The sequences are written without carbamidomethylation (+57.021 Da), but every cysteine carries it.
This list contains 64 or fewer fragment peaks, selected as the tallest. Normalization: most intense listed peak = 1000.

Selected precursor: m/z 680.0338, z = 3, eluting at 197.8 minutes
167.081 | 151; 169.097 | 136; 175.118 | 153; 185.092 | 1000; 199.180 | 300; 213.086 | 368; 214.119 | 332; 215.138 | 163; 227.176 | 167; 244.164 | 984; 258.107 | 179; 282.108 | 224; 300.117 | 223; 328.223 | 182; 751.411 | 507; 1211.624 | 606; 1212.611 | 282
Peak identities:
244.164 → y2
751.411 → y7
1211.624 → y11
213.086 → b2
300.117 → b3
282.108 → b3-H2O
185.092 → a2
199.180 → internal-LL-CO
215.138 → internal-TL
227.176 → internal-LL
258.107 → internal-EAG
328.223 → internal-TLL
Peptide matches:
1) DPSSTLLIAELFHEAGLPK (90%)
Molecular formula: C93H148N22O29
Mass error: +0.6 ppm
Intensity explained: 82%
Backbone bonds with an ion: 5 of 18
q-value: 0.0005
Source protein: Malonate-semialdehyde dehydrogenase (bauC, Q9I702)
Protein positions: 177-195
Organism: Pseudomonas aeruginosa
Order taken from the database: D1-P2, S4-I8, A9-F12, H13-L17, P18-K19

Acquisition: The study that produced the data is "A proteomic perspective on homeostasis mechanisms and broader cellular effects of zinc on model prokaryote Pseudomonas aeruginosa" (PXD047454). The sample derives from Pseudomonas aeruginosa PAO1. Experimental condition: material: cells; medium: M9 minimal medium; time: 16 h (mid-log phase). Enzyme used for proteolysis: trypsin. The instrument used was Q Exactive.